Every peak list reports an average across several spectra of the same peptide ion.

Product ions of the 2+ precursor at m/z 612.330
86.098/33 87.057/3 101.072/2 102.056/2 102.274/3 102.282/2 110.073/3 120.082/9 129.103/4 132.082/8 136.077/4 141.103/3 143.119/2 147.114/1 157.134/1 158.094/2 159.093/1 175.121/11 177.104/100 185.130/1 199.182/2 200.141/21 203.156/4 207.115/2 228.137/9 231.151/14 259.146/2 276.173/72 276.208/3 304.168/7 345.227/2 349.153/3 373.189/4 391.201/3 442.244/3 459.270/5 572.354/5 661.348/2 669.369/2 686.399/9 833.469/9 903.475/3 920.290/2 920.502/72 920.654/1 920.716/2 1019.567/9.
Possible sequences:
#1 (cam)-FVSFNINGLR | 0.99
Modifications: carbamidomethylation on the N-terminus
Formula: C56H86N16O15
From protein: Exodeoxyribonuclease III (xthA, P09030)
Protein positions: 3-12
Taxon: Escherichia coli
Residues the ladder does not order: G8-L9
Ions assigned: {"175.121": "y1", "345.227": "y3", "459.270": "y4", "572.354": "y5", "686.399": "y6", "833.469": "y7", "920.502": "y8", "1019.567": "y9", "304.168": "b2", "391.201": "b3", "158.094": "y1-NH3", "442.244": "y4-NH3", "669.369": "y6-NH3", "903.475": "y8-NH3", "373.189": "b3-H2O", "177.104": "a1", "276.173": "a2", "200.141": "internal-NI-CO", "228.137": "internal-NI", "349.153": "internal-SFN", "86.098": "imm L/I", "87.057": "imm N", "120.082": "imm F"}

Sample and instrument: Species sampled: Escherichia coli. Method used for fragmentation: HCD.